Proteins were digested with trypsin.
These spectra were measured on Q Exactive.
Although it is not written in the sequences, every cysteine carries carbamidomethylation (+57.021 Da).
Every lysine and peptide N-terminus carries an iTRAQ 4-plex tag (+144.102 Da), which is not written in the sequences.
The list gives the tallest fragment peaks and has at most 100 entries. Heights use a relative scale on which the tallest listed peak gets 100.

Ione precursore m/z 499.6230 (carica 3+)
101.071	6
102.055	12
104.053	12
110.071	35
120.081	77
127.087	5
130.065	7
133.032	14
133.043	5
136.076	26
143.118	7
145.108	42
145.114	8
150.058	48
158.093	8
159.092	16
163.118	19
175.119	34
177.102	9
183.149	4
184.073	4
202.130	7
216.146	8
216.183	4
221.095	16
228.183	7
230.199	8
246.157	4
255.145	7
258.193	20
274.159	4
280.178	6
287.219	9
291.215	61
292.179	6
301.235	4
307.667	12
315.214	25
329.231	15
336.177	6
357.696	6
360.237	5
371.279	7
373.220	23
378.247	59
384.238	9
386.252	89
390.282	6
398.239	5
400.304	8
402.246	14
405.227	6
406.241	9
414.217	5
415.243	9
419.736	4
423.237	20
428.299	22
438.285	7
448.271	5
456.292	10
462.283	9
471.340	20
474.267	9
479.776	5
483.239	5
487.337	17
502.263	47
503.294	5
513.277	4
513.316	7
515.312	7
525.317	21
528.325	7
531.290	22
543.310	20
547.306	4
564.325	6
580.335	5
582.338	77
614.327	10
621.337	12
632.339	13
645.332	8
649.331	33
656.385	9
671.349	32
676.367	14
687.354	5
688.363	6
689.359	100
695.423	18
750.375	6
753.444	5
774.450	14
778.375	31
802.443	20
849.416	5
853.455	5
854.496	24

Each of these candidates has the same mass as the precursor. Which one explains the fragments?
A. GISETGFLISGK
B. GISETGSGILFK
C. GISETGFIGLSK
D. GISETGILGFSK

D - GISETGILGFSK. The b and y ions that match come to 7 for A, 8 for B, 8 for C and 12 for D.

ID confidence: 99%
Annotation: 689.359 [b6] | 582.338 [y4] | 120.081 [F immonium] | 291.215 [y1] | 378.247 [y2] | 145.108 [tag ion] | 671.349 [b6-H2O] | 315.214 [b2] | 531.290 [b4] | 525.317 [y3] | 802.443 [b7] | 695.423 [y5] | 402.246 [b3] | 774.450 [a7] | 632.339 [b5] | 102.055 [E immonium] | 614.327 [b5-H2O] | 384.238 [b3-H2O] | 287.219 [a2] | 202.130 [b1] | 564.325 [y4-H2O] | 360.237 [y2-H2O] | 503.294 [a4] | 513.277 [b4-H2O]